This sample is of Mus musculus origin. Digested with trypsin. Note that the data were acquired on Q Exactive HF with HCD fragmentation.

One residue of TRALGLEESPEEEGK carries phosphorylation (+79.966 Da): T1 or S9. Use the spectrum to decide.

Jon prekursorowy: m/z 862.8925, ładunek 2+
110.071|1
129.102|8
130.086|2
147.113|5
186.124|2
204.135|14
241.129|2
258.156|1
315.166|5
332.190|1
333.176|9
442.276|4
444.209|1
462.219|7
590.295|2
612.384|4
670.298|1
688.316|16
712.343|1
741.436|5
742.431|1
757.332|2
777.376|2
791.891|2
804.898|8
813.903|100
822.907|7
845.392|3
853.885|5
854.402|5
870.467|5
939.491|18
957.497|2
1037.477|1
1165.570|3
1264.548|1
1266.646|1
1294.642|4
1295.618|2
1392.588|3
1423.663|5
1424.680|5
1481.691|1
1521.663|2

Modified at S9: TRALGLEES(+79.97)PEEEGK. Evidence: b6 at 612.384, b7 at 741.436 and b8 at 870.467. Fits S9. Does not fit T1.

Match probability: 0.99
Matched peaks: 813.903 (p-H3PO4^2), 939.491 (b9-H3PO4), 688.316 (y6), 204.135 (y2), 333.176 (y3), 129.102 (y1-H2O), 462.219 (y4), 315.166 (y3-H2O), 853.885 (p-H2O^2), 147.113 (y1), 870.467 (b8), 741.436 (b7), 1423.663 (b13-H3PO4), 612.384 (b6), 442.276 (b4), 1294.642 (b12-H3PO4), 1165.570 (b11-H3PO4), 1392.588 (b12), 757.332 (y7-H3PO4), 130.086 (y1-NH3), 241.129 (b2-NH3), 186.124 (y2-H2O), 1521.663 (b13), 670.298 (y6-H2O), 258.156 (b2), 444.209 (y4-H2O), 1037.477 (b9), 712.343 (b13-H3PO4^2)